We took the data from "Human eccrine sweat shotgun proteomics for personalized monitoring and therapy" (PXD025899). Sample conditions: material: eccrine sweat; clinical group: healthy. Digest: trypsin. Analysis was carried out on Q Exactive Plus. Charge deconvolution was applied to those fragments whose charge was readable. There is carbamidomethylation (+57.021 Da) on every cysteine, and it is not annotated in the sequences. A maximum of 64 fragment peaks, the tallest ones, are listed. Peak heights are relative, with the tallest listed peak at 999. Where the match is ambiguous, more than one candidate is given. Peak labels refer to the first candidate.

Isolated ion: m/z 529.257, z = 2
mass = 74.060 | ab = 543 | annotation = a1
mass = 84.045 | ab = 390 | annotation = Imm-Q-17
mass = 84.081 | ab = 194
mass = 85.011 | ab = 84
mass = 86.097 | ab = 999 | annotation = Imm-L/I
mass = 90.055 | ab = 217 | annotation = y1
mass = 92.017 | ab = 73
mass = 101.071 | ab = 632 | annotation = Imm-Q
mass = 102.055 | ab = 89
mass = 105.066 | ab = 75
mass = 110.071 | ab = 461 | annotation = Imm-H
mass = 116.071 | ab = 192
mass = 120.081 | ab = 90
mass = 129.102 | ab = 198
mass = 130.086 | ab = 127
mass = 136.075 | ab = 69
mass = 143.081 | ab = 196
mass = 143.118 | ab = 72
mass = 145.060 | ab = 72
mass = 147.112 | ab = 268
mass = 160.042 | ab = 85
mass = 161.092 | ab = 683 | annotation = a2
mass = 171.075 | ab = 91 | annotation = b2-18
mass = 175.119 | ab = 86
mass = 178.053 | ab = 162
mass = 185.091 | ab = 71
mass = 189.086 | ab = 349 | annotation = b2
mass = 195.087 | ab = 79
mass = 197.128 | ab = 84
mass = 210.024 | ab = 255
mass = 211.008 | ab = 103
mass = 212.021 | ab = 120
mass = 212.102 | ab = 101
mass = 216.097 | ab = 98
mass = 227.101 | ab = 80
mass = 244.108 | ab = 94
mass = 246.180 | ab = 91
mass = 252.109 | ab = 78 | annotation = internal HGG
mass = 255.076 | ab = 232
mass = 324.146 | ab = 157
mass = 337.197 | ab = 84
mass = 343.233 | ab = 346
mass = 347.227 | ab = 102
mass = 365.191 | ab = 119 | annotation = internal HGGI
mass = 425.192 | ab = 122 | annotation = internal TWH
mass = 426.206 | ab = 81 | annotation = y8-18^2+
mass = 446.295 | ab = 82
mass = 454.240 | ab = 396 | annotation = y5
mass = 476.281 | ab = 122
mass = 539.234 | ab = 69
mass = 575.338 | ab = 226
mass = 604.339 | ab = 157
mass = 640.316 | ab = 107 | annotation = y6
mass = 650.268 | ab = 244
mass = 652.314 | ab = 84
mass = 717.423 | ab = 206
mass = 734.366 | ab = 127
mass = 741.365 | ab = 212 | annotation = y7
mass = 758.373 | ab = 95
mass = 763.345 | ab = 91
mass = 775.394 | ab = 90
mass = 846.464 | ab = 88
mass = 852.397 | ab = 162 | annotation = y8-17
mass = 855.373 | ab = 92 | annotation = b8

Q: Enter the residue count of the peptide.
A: 10 residues long.

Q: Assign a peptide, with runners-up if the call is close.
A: TSQTWHGGIA 99%

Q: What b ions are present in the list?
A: b2 and b8.